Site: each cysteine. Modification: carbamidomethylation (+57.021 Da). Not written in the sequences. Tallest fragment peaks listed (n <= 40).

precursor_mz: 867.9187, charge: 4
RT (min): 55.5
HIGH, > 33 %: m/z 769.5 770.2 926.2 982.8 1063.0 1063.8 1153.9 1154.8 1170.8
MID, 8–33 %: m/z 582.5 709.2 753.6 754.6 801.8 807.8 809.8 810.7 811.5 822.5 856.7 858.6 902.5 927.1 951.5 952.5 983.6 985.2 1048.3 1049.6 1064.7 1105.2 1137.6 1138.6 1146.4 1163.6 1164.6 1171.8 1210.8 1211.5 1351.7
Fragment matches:
582.5	b9²⁺
753.6	b12²⁺
769.5	y21³⁺
807.8	y22³⁺
822.5	y7-H2O
856.7	y23³⁺
902.5	b7
926.2	y17²⁺
982.8	y18²⁺
1048.3	y19²⁺
1049.6	b8
1105.2	y20²⁺
1153.9	y21²⁺
1163.6	b9
1164.6	b9 M+1
1210.8	y22²⁺
Candidate: FRCPEVLFNPNMIGMEAVGIHDTTFNSIMK [strong]
Modified residues: only the fixed ones
Chemical formula: C153H238N40O44S4
Calculated mass: 3467.6498 Da
Bond coverage: 7 of 29
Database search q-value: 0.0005
Order not shown by the fragments: F1-L7, G14-K30

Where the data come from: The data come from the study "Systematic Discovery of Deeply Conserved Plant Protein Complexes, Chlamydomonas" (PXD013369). Sample species: Chlamydomonas reinhardtii. The proteins underwent trypsin digestion. Fragmented using CID. Expect fragment mass errors of up to 0.5 m/z.